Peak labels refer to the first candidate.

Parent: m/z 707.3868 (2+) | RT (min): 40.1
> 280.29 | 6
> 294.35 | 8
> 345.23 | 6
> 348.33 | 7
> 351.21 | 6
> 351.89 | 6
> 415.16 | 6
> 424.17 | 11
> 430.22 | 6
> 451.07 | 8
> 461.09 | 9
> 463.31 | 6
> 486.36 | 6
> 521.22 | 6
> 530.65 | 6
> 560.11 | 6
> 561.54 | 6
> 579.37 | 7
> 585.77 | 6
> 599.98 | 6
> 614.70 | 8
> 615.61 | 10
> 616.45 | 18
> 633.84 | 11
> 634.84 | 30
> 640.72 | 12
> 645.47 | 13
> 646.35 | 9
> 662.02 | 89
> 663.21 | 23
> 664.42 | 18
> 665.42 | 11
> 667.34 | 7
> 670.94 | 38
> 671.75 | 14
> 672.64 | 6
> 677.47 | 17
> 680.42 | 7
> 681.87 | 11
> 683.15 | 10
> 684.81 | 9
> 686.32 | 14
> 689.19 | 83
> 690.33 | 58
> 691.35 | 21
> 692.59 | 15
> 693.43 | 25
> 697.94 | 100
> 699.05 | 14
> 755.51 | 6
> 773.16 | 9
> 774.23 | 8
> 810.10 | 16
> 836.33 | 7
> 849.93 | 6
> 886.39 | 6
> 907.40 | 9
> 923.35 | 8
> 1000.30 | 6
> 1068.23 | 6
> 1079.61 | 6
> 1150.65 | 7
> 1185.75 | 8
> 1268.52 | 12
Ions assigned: no assignments
Shortlist: no reliable match
Observed mass: 1412.759 Da

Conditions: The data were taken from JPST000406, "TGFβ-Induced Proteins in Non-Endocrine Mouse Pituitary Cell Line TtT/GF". Derived from Mus musculus. Experimental condition: strain: TtT/GF; material: cultured cells; silac mix: vehicle (light) and TGFβ (heavy); fraction: fraction 9. The sample was digested using trypsin. Spectra were acquired on LTQ Orbitrap. Fragment masses are of low resolution, good to about 0.5 m/z.